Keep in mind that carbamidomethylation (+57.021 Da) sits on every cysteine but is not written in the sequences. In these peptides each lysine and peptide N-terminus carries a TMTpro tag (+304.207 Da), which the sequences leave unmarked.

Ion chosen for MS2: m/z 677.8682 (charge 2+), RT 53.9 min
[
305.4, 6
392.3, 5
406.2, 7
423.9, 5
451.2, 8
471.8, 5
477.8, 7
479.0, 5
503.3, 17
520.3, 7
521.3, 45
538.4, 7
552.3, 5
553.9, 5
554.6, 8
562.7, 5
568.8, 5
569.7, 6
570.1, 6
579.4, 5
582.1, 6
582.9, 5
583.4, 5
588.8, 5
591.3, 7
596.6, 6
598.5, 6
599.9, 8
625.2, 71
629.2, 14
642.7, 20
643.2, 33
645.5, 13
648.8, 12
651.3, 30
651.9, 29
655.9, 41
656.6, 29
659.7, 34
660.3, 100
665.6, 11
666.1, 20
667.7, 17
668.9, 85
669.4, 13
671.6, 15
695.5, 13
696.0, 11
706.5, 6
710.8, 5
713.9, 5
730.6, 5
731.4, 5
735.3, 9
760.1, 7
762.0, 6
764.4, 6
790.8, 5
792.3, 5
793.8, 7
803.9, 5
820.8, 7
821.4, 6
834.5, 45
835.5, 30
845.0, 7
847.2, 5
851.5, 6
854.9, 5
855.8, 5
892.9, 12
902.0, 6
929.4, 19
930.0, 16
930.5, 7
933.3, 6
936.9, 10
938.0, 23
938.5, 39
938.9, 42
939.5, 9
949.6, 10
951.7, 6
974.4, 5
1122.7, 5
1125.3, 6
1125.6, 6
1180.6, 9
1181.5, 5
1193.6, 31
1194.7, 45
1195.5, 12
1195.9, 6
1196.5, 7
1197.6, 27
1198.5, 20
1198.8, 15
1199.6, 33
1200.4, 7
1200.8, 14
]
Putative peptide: TDVSGAPTFR
Confidence in the match: 99%
Other contenders: none found
Elemental formula: C53[13C]7H96N14[15N]2O19
Precursor mass error: +0.4 ppm
Observed mass: 1353.722 Da
Order not shown by the fragments: S4-G5, P7-F9
Fragment assignments: 668.9 -> precursor-H2O++ | 834.5 -> y8 | 521.3 -> b2 | 503.3 -> b2-H2O or y4-NH3 | 949.6 -> y9 | 1180.6 -> b9 | 735.3 -> y7 | 520.3 -> y4 | 591.3 -> y5 | 764.4 -> b5 | 1181.5 -> b9 13C

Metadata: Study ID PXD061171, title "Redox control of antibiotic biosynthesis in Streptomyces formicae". organism=Streptomyces formicae. Sample details: material: whole-cell biomass; medium: SFM agar; time: 5 days growth. The proteins underwent trypsin digestion. Recorded with CID fragmentation (instrument: Orbitrap Eclipse). Low-resolution MS/MS; allow 0.5 m/z on fragment masses.